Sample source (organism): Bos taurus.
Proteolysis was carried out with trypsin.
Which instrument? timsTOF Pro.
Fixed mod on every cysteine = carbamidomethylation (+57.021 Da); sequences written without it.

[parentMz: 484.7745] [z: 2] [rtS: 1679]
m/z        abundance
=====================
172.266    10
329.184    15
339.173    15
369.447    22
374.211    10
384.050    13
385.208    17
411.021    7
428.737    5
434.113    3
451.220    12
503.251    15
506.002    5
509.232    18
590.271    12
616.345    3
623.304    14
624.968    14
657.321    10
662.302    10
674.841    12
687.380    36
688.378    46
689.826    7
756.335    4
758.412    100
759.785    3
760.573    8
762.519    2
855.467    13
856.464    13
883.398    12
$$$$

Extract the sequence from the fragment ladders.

For the precursor at m/z 484.7745 in charge state 2+, the neutral mass is 967.534 Da.

y series, C-terminal end first, starting from the mass of water plus a proton (19.018):
y? 374.211: +355.193 = residues left unassigned
y? 503.251: +129.040 = E
y? 616.345: +113.094 = L/I
y? 687.380: +71.035 = A
y? 758.412: +71.032 = A
y? 855.467: +97.055 = P
Taking the last y ion from MH+ leaves 113.07 = L/I

Result: LPAALE{355.193}, incomplete where a mass is shown. Read L as L or I.

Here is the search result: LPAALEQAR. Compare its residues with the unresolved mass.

- QAR: calculated 355.197, observed 355.193
Calculated mass 967.545 Da; observed 967.534 Da.

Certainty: 0.90
Marked peaks: 758.412 is y7; 687.380 is y6; 385.208 is int AALE; 503.251 is y4; 855.467 is y8; 856.464 is y8 M+1; 374.211 is y3; 616.345 is y5